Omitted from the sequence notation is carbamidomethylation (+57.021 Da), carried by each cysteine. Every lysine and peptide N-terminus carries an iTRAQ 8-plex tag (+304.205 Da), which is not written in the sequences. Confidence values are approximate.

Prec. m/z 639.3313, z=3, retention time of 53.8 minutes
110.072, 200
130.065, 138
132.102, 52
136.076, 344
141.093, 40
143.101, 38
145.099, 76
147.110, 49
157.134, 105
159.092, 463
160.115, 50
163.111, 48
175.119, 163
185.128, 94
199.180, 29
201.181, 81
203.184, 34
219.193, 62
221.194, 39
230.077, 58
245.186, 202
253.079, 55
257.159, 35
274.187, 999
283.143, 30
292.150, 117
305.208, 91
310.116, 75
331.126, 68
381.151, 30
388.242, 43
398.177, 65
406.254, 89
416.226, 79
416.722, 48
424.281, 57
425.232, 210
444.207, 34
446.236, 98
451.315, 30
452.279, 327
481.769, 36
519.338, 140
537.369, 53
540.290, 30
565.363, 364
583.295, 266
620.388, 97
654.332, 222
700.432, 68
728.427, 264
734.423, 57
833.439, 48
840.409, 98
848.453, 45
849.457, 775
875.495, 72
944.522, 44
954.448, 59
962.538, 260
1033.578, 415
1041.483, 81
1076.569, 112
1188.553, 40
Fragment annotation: 110.072 imm H, 136.076 imm Y, 159.092 imm W, 175.119 y1, 257.159 y2-NH3, 274.187 y2, 283.143 y5-H2O 2+, 292.150 y5 2+, 310.116 internal HGD, 381.151 internal AHGD, 424.281 a1, 446.236 y4, 452.279 b1, 537.369 a2, 565.363 b2, 583.295 y5, 654.332 y6, 700.432 a3, 728.427 b3, 840.409 y7, 875.495 b4, 944.522 b5-H2O, 954.448 y8, 962.538 b5, 1041.483 y9, 1076.569 b6, 1188.553 y10
Suggested sequence: FLYFSNWAHGDVR
Est. probability: 0.99
Modifications: only the fixed ones
Formula: C84[13C]7H126N23[15N]O22
Error: +1.9 ppm
Measured neutral mass: 1914.972 Da

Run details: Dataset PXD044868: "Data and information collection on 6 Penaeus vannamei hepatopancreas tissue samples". The specimen is from Penaeus vannamei. Digest: trypsin. Recorded on Q Exactive HF.